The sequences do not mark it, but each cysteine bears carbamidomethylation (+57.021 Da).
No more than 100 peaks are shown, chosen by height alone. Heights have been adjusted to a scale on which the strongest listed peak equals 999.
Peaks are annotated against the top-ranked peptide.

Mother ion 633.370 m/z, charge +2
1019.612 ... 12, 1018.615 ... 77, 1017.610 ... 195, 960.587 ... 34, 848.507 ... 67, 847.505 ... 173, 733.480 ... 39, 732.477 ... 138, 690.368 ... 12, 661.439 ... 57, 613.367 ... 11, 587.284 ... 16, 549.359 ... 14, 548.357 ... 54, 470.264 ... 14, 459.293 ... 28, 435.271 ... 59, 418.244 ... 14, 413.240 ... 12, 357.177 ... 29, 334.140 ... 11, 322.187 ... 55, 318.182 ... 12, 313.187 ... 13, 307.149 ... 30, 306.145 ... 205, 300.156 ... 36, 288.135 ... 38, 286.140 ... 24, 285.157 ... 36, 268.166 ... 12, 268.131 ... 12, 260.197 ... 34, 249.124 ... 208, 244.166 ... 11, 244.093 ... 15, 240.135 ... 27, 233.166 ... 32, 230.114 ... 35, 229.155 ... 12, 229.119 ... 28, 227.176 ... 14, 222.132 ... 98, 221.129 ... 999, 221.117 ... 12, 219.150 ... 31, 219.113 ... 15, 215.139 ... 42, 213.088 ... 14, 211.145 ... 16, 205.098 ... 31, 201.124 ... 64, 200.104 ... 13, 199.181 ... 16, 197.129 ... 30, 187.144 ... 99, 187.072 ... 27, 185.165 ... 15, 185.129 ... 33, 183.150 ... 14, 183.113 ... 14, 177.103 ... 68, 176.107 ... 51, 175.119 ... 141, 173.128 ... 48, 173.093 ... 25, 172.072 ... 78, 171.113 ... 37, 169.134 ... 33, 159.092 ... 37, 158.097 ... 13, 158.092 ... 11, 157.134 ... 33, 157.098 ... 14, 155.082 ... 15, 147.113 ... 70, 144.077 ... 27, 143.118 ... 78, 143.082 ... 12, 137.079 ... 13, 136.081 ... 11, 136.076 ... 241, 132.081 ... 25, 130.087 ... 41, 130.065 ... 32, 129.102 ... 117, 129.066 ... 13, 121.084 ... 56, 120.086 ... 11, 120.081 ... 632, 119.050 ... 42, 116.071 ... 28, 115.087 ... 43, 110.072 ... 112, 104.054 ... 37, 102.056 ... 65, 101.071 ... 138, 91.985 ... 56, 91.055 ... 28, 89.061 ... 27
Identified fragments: 175.119: y1+, 322.187: y2+, 435.271: y3+, 548.357: y4+, 661.439: y5+, 732.477: y6+, 847.505: y7+, 960.587: y8+, 1017.610: y9+, 249.124: b2+, 306.145: b3+, 158.092: y1-NH3+, 418.244: y3-NH3+, 288.135: b3-H2O+, 587.284: b6-H2O+, 221.129: a2+, 143.118: int. GL-CO, 157.134: int. AL-CO, 171.113: int. GL, 177.103: int. FG-CO, 185.129: int. AL, 187.072: int. DA, 199.181: int. LL-CO, 201.124: int. LD-CO, 205.098: int. FG, 227.176: int. LL, 229.119: int. LD, 286.140: int. GLD, 300.156: int. LDA, 318.182: int. FGL, 357.177: int. GLDA, 413.240: int. LDAL, 120.081: Imm-F, 121.084: Imm-F 13C, 222.132: a2+ 13C, 307.149: b3+ 13C, 549.359: y4+ 13C, 733.480: y6+ 13C, 848.507: y7+ 13C, 1018.615: y9+ 13C, 1019.612: y9+ 13C2
Interpretation: TFGLDALLLFR
Estimated confidence: firm
Elemental formula: C61H96N14O15
Backbone bonds with an ion: 9 of 10
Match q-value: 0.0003

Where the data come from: Peptides were produced with trypsin as the protease. Instrument: Q Exactive (fragmentation by HCD).